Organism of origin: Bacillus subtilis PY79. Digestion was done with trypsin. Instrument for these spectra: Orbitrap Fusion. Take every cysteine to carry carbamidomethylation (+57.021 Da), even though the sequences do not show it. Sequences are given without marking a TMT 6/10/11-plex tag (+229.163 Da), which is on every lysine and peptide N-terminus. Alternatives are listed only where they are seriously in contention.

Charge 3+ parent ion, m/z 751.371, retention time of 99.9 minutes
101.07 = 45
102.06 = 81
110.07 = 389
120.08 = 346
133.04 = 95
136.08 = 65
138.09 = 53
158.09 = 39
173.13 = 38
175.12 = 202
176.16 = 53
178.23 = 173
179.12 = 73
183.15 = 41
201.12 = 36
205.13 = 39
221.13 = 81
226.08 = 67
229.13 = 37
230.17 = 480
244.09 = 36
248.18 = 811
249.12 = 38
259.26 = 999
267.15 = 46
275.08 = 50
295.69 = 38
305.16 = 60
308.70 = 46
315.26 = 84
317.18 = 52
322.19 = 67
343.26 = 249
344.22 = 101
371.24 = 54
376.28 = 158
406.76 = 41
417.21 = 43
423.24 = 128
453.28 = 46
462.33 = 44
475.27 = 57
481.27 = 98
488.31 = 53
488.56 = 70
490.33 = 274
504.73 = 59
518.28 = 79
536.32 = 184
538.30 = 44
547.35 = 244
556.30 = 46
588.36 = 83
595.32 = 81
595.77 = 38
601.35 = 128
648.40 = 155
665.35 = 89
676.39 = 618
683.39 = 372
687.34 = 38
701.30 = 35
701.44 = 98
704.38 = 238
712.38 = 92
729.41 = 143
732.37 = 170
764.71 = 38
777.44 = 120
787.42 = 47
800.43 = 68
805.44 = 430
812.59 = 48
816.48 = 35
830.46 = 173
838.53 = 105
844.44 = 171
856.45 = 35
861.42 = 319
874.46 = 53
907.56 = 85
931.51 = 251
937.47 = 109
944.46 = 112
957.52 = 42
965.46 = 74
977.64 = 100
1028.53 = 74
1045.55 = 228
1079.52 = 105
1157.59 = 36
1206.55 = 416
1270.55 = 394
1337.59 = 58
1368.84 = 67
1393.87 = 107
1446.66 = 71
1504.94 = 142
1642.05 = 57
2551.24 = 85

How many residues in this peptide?
16 residues.

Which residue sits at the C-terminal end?
Arginine, written R.

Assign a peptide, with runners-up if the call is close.
  LFGEECNQNTFFLTFR, 99%

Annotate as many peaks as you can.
{"y(1)": 175.12, "y(2)": 322.19, "y(3)": 423.24, "y(4)": 536.32, "y(5)": 683.39, "y(6)": 830.46, "y(7)": 931.51, "y(8)": 1045.55, "b(1)": 343.26, "b(2)": 490.33, "b(3)": 547.35, "b(4)": 676.39, "b(5)": 805.44, "b(6)": 965.46, "b(7)": 1079.52, "y(1)-NH3": 158.09, "y(2)-NH3": 305.16, "y(8)-NH3": 1028.53, "b(5)-H2O": 787.42, "a(1)": 315.26, "a(2)": 462.33, "a(4)": 648.40, "a(5)": 777.44, "a(6)": 937.47, "immonium Q": 101.07, "immonium E": 102.06, "immonium F": 120.08, "immonium C(cam)": 133.04, "intact tag": 230.17}

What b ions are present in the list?
b1, b2, b3, b4, b5, b6 and b7.

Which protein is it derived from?
Poly(glycerol-phosphate) alpha-glucosyltransferase (tagE, P13484), residues 43 to 58.

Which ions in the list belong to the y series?
y1, y2, y3, y4, y5, y6, y7 and y8.

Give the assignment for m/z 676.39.
That peak, m/z 676.39, is b(4): the first 4 residues (LFGE), charge 1+.